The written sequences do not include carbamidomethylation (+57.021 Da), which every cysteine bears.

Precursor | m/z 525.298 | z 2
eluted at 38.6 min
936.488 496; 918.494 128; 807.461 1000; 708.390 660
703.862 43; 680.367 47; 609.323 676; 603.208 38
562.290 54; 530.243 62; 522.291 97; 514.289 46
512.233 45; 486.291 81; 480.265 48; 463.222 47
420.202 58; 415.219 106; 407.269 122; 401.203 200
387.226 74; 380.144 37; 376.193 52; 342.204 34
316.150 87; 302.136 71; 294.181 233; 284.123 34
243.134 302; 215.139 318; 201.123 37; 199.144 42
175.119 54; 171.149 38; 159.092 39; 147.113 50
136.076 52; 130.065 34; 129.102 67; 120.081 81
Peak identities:
807.461 y_7
609.323 y_5
708.390 y_6
215.139 a_2
243.134 b_2
294.181 y_2
401.203 int VVSD
918.494 y_8-H2O
407.269 y_3
415.219 int EVVS
522.291 y_4
316.150 int SDI
120.081 immonium F
302.136 int VSD
129.102 y_1-H2O
147.113 y_1
463.222 int SDIF
199.144 int VV
171.149 int VV-CO
284.123 int VSD-H2O
342.204 b_3
Call: LEVVSDIFK - 0.99
Formula: C49H80N10O15
Share of listed intensity explained: 76%
Cleavages seen: 7 of 8
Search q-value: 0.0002
Protein match: Bola-like protein (PPAR00522_LOCUS5675, A0A7S0YAG8)
Residues: 61-69
Order not fixed by the main ion series: L1-E2

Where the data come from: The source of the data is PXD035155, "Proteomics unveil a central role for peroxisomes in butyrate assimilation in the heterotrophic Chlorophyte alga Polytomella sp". Sample origin: Polytomella sp. SAG 198.80. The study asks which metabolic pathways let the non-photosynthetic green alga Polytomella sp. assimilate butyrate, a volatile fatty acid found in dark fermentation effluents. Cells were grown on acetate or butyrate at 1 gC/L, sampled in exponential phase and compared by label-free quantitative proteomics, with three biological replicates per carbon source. The sample: strain: SAG 198.80; material: cells; medium: HBP medium with butyrate (1 gC/L); time: exponential growth phase. Protein cleavage by trypsin. For these measurements the instrument was Q Exactive HF.